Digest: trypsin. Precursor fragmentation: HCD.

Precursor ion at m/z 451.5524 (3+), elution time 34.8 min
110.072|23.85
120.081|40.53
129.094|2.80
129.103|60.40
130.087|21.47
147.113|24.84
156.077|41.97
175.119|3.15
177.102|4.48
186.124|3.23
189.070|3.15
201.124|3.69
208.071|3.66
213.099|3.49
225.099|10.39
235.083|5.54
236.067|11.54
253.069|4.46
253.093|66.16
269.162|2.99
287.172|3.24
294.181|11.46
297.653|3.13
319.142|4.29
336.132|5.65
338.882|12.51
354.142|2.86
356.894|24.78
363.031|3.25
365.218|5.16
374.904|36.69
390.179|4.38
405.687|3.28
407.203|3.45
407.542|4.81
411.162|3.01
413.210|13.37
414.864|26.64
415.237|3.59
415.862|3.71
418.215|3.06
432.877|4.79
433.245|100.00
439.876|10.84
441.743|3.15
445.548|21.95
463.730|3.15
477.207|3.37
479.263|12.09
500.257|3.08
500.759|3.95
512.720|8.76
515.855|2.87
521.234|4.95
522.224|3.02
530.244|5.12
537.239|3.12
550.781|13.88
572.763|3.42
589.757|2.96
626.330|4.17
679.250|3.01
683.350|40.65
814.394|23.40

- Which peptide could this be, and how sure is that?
  1) DHTGKMGFNAFK (confidence 99%)

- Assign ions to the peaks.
  110.072 H immonium
120.081 F immonium
129.103 y1-H2O
130.087 y1-NH3
147.113 y1
186.124 internal GK
189.070 internal MG
225.099 a2
235.083 b2-H2O
253.093 b2
269.162 internal TGK-H2O
287.172 internal TGK
294.181 y2
319.142 internal GFN
336.132 b3-H2O
354.142 b3
365.218 y3
390.179 internal GFNA
411.162 b4
413.210 y11+++
418.215 internal TGKM
445.548 precursor-H2O+++
479.263 y4
500.257 y9++
521.234 b10-H2O++
522.224 b5-NH3
530.244 b10++
550.781 y10++
626.330 y5
683.350 y6
814.394 y7